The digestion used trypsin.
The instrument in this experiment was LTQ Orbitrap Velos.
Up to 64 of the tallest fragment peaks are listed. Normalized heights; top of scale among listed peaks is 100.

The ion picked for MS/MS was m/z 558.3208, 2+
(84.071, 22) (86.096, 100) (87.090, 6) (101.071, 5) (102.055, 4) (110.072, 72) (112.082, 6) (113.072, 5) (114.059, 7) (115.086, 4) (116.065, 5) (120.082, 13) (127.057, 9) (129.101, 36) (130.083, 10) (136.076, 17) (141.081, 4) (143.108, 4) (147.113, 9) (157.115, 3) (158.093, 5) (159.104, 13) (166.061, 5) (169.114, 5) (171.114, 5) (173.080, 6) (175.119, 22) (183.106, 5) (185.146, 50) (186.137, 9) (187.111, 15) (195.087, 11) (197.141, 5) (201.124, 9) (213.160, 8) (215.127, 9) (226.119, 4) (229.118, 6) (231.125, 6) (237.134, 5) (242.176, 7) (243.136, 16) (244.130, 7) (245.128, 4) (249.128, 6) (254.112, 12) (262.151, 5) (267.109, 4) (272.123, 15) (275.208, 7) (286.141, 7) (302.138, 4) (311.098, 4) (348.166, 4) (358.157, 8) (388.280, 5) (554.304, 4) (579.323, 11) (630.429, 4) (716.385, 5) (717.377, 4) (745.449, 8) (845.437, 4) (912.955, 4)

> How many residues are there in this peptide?
Peptide length = 10 residues.

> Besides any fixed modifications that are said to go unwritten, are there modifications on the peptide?
Yes, this peptide carries acetylation on the N-terminus.

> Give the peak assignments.
y(1) 147.11 | y(2) 275.21 | y(6) 745.45 | b(3) 272.12 | y(1)-18 129.10 | b(3)-18 254.11 | a(3) 244.13 | imm(L/I) 86.10 | imm(E) 102.06

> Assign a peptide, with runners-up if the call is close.
1. [Acetyl]-AASVDLELKK (prob. 99%)